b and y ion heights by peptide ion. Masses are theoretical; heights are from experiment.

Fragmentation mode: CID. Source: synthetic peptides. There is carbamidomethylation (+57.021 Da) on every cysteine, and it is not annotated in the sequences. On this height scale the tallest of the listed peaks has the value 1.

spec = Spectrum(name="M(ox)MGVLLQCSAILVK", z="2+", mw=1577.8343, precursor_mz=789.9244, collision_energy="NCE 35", peaks=[(246.181, 0.05, "y2"), (279.083, 0.11, "b2"), (336.105, 0.11, "b3"), (359.265, 0.27, "y3"), (395.728, 0.02, "y7++"), (435.173, 0.27, "b4"), (459.758, 0.02, "y8++"), (472.349, 0.17, "y4"), (516.299, 0.02, "y9++"), (543.386, 0.12, "y5"), (548.257, 0.27, "b5"), (572.842, 0.05, "y10++"), (622.376, 0.02, "y11++"), (630.419, 0.13, "y6"), (650.886, 0.03, "y12++"), (661.341, 0.32, "b6"), (716.407, 0.19, "y13++"), (918.508, 0.70, "y8"), (949.430, 0.07, "b8"), (1031.592, 0.84, "y9"), (1036.462, 0.05, "b9"), (1107.500, 0.13, "b10"), (1144.676, 1.00, "y10"), (1220.584, 0.33, "b11"), (1243.744, 0.08, "y11"), (1300.766, 0.27, "y12"), (1333.668, 0.12, "b12"), (1431.806, 0.03, "y13"), (1432.736, 0.20, "b13")])

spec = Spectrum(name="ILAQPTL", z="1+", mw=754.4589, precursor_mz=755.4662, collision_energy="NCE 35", peaks=[(227.175, 0.20, "b2"), (233.150, 0.04, "y2"), (298.213, 0.13, "b3"), (330.202, 0.77, "y3"), (426.271, 1.00, "b4"), (458.261, 0.18, "y4"), (523.324, 0.08, "b5"), (529.298, 0.15, "y5"), (624.372, 0.26, "b6"), (642.382, 0.06, "y6")])

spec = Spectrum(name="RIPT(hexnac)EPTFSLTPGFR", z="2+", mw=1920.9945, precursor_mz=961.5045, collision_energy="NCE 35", peaks=[(476.262, 0.21, "y4"), (561.801, 0.01, "y10++"), (577.309, 0.04, "y5"), (671.372, 0.01, "b4"), (690.393, 0.04, "y6"), (772.404, 0.18, "b12++"), (777.425, 0.05, "y7"), (778.386, 0.02, "y12++"), (800.415, 0.56, "b5"), (800.914, 0.10, "b13++"), (826.912, 0.02, "y13++"), (874.449, 0.02, "b14++"), (883.454, 0.04, "y14++"), (897.468, 0.04, "b6"), (924.494, 0.07, "y8"), (998.515, 0.02, "b7"), (1025.542, 0.01, "y9"), (1122.594, 1.00, "y10"), (1145.584, 0.03, "b8"), (1232.616, 0.04, "b9"), (1251.637, 0.06, "y11"), (1345.700, 0.13, "b10"), (1446.747, 0.38, "b11"), (1543.800, 0.01, "b12"), (1555.764, 0.01, "y12"), (1600.822, 0.04, "b13"), (1652.817, 0.35, "y13"), (1747.890, 0.13, "b14"), (1765.901, 0.21, "y14")])

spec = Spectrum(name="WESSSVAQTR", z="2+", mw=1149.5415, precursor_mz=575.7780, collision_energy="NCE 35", peaks=[(175.119, 0.01, "y1"), (276.167, 0.07, "y2"), (316.129, 0.36, "b2"), (403.161, 0.07, "b3"), (404.225, 0.12, "y3"), (475.262, 0.37, "y4"), (490.193, 0.03, "b4"), (661.363, 0.12, "y6"), (676.294, 0.06, "b6"), (747.331, 0.01, "b7"), (748.395, 0.14, "y7"), (835.427, 1.00, "y8"), (875.389, 0.03, "b8"), (964.469, 0.05, "y9"), (976.437, 0.01, "b9")])

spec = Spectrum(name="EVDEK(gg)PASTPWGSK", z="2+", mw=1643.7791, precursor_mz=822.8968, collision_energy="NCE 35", peaks=[(291.166, 0.01, "y3"), (473.188, 0.02, "b4"), (477.246, 0.01, "y4"), (574.298, 0.17, "y5"), (586.807, 0.13, "y10++"), (651.328, 0.06, "y11++"), (675.346, 0.10, "y6"), (708.841, 0.16, "y12++"), (715.326, 0.18, "b5"), (749.844, 0.01, "b13++"), (758.376, 0.03, "y13++"), (762.378, 0.09, "y7"), (833.415, 0.02, "y8"), (883.416, 0.03, "b7"), (930.468, 1.00, "y9"), (970.448, 0.03, "b8"), (1071.495, 0.05, "b9"), (1172.606, 0.07, "y10"), (1301.648, 0.01, "y11"), (1354.627, 0.01, "b11"), (1498.681, 0.01, "b13")])

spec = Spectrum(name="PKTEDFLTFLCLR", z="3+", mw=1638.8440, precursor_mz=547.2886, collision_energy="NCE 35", peaks=[(175.119, 0.03, "y1"), (224.620, 0.02, "y3++"), (226.155, 0.06, "b2"), (281.163, 0.09, "y4++"), (286.140, 0.01, "b5++"), (288.203, 0.11, "y2"), (327.203, 0.02, "b3"), (354.697, 0.26, "y5++"), (359.674, 0.03, "b6++"), (405.221, 0.41, "y6++"), (416.216, 0.30, "b7++"), (448.234, 1.00, "y3"), (456.245, 0.05, "b4"), (461.763, 0.10, "y7++"), (466.740, 0.35, "b8++"), (535.297, 0.56, "y8++"), (540.274, 0.13, "b9++"), (561.318, 0.99, "y4"), (571.272, 0.14, "b5"), (596.816, 0.34, "b10++"), (676.831, 0.07, "b11++"), (707.855, 0.04, "y11++"), (708.386, 0.68, "y5"), (718.341, 0.12, "b6"), (733.373, 0.09, "b12++"), (809.434, 0.49, "y6"), (831.425, 0.29, "b7"), (922.518, 0.01, "y7"), (932.472, 0.18, "b8"), (1079.541, 0.07, "b9")])

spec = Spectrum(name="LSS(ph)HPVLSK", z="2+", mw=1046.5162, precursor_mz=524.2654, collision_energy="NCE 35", peaks=[(201.123, 0.10, "b2"), (234.145, 0.23, "y2"), (253.094, 0.05, "b4++"), (272.179, 0.01, "y5++"), (340.708, 0.75, "y6++"), (347.229, 0.27, "y3"), (351.155, 0.01, "b6++"), (368.122, 0.04, "b3"), (407.697, 0.41, "b7++"), (424.207, 0.55, "y7++"), (446.297, 0.07, "y4"), (467.723, 0.34, "y8++"), (505.181, 0.22, "b4"), (543.350, 1.00, "y5"), (680.409, 0.43, "y6"), (701.302, 0.20, "b6"), (814.386, 0.30, "b7"), (847.407, 0.10, "y7"), (901.418, 0.10, "b8"), (934.439, 0.04, "y8")])

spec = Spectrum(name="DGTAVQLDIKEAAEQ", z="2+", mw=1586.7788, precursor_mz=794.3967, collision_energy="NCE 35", peaks=[(274.103, 0.03, "b3"), (276.119, 0.12, "y2"), (345.140, 0.11, "b4"), (347.156, 0.18, "y3"), (418.193, 0.05, "y4"), (444.209, 0.36, "b5"), (547.236, 0.13, "y5"), (572.267, 0.23, "b6"), (572.796, 0.05, "y10++"), (585.804, 0.07, "b11++"), (621.322, 0.14, "b12++"), (622.330, 0.07, "y11++"), (656.841, 0.31, "b13++"), (657.849, 0.11, "y12++"), (675.331, 0.96, "y6"), (685.352, 0.55, "b7"), (708.372, 0.06, "y13++"), (721.362, 0.78, "b14++"), (736.883, 0.06, "y14++"), (788.415, 0.05, "y7"), (800.378, 0.05, "b8"), (903.442, 1.00, "y8"), (913.463, 0.79, "b9"), (1016.526, 0.70, "y9"), (1041.557, 0.12, "b10"), (1144.584, 0.88, "y10"), (1170.600, 0.19, "b11"), (1241.637, 0.81, "b12"), (1243.653, 0.26, "y11"), (1312.674, 0.95, "b13"), (1314.690, 0.08, "y12"), (1441.717, 0.86, "b14")])

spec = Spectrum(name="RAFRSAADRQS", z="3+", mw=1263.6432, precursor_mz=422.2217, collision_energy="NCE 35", peaks=[(228.146, 0.04, "b2"), (234.108, 0.02, "y2"), (266.161, 0.26, "b4++"), (288.640, 0.02, "y5++"), (309.677, 0.07, "b5++"), (324.159, 0.06, "y6++"), (345.196, 0.59, "b6++"), (367.675, 0.11, "y7++"), (375.214, 0.15, "b3"), (380.714, 0.11, "b7++"), (390.210, 0.54, "y3"), (438.228, 1.00, "b8++"), (505.237, 0.15, "y4"), (516.278, 0.24, "b9++"), (519.260, 0.11, "y9++"), (554.778, 0.19, "y10++"), (576.274, 0.26, "y5"), (647.311, 0.11, "y6"), (734.343, 0.13, "y7")])

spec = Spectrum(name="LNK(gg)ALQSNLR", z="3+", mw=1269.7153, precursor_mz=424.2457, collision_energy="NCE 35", peaks=[(175.119, 0.04, "y1"), (228.134, 0.11, "b2"), (245.143, 0.05, "y4++"), (271.158, 0.05, "b4++"), (288.203, 0.05, "y2"), (309.172, 0.26, "y5++"), (327.700, 0.47, "b5++"), (365.714, 0.14, "y6++"), (391.730, 0.72, "b6++"), (401.233, 0.06, "y7++"), (402.246, 0.19, "y3"), (435.246, 0.05, "b7++"), (470.272, 0.08, "b3"), (489.278, 1.00, "y4"), (492.267, 0.04, "b8++"), (522.301, 0.41, "y8++"), (541.309, 0.21, "b4"), (548.809, 0.03, "b9++"), (579.323, 0.27, "y9++"), (617.337, 0.43, "y5"), (654.393, 0.22, "b5"), (730.421, 0.02, "y6"), (782.452, 0.02, "b6")])

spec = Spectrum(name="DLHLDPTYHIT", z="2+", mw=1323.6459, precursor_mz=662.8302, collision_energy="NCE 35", peaks=[(233.150, 0.02, "y2"), (366.177, 0.21, "b3"), (370.208, 0.05, "y3"), (479.261, 0.11, "b4"), (480.245, 0.03, "y8++"), (533.272, 0.12, "y4"), (546.759, 1.00, "b9++"), (548.775, 0.39, "y9++"), (594.288, 0.41, "b5"), (603.301, 0.79, "b10++"), (605.317, 0.17, "y10++"), (634.320, 0.01, "y5"), (731.372, 0.37, "y6"), (792.389, 0.01, "b7"), (846.399, 0.22, "y7"), (955.452, 0.16, "b8"), (959.483, 0.16, "y8"), (1092.511, 0.07, "b9")])

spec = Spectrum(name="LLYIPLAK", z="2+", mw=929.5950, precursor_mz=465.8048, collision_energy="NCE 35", peaks=[(227.175, 0.26, "b2"), (352.721, 0.02, "y6++"), (390.239, 0.04, "b3"), (409.263, 0.02, "y7++"), (428.287, 0.06, "y4"), (503.323, 0.02, "b4"), (541.371, 0.08, "y5"), (704.434, 1.00, "y6"), (817.518, 0.03, "y7")])

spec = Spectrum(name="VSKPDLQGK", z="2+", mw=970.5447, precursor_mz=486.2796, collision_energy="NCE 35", peaks=[(147.113, 0.02, "y1"), (187.108, 0.03, "b2"), (204.134, 0.03, "y2"), (315.203, 0.04, "b3"), (329.182, 0.02, "y6++"), (332.193, 0.01, "y3"), (384.716, 0.07, "b7++"), (393.229, 0.39, "y7++"), (412.255, 0.02, "b4"), (413.227, 0.02, "b8++"), (436.745, 0.24, "y8++"), (445.277, 0.14, "y4"), (527.282, 0.08, "b5"), (560.304, 0.03, "y5"), (640.366, 0.03, "b6"), (657.357, 1.00, "y6"), (768.425, 0.04, "b7"), (785.452, 0.10, "y7"), (825.446, 0.07, "b8"), (872.484, 0.03, "y8")])

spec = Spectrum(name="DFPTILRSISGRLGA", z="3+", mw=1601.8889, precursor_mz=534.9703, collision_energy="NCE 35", peaks=[(263.103, 0.14, "b2"), (422.240, 0.06, "b7++"), (458.770, 0.06, "y9++"), (473.283, 0.06, "y5"), (515.312, 0.17, "y10++"), (522.298, 0.28, "b9++"), (560.315, 0.42, "y6"), (565.814, 0.06, "b10++"), (622.378, 0.11, "y12++"), (670.904, 1.00, "y13++"), (757.428, 0.03, "b14++"), (760.431, 0.03, "y8")])